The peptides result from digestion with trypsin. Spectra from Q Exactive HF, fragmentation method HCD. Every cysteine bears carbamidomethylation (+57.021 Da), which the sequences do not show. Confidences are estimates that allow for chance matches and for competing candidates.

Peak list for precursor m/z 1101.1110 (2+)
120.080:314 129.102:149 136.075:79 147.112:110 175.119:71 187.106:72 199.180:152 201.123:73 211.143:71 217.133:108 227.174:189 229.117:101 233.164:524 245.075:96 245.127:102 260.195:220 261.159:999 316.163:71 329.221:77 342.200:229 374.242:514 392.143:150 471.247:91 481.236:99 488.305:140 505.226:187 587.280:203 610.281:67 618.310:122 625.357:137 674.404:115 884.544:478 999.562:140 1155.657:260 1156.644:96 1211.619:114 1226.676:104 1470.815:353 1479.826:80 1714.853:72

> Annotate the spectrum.
147.112 is y1 +K | 260.195 is y2 +I | 488.305 is y4 +ID | 674.404 is y6 +SV | 884.544 is y8 +PI | 999.562 is y9 +D | 1155.657 is y11 +GV | 1470.815 is y14 +PFA | 261.159 is b2 +FI | 374.242 is b3 +L | 129.102 is y1-18 | 233.164 is a2 | 187.106 is int(SV) | 199.180 is int(IL-28) | 201.123 is int(IS) | 211.143 is int(PI) | 217.133 is int(PF-28) | 227.174 is int(IL) | 229.117 is int(LD) | 245.075 is int(DE) | 245.127 is int(PF) | 316.163 is int(PFA) | 342.200 is int(LLD) | 587.280 is int(PFAGVD) | 625.357 is int(PISVID) | 120.080 is Imm-F

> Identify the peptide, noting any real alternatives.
{"FILLDEPFAGVDPISVIDIK": 0.99}

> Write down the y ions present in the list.
y1, y2, y4, y6, y8, y9, y11 and y14.

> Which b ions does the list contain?
b2 and b3.

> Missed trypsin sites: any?
There are none.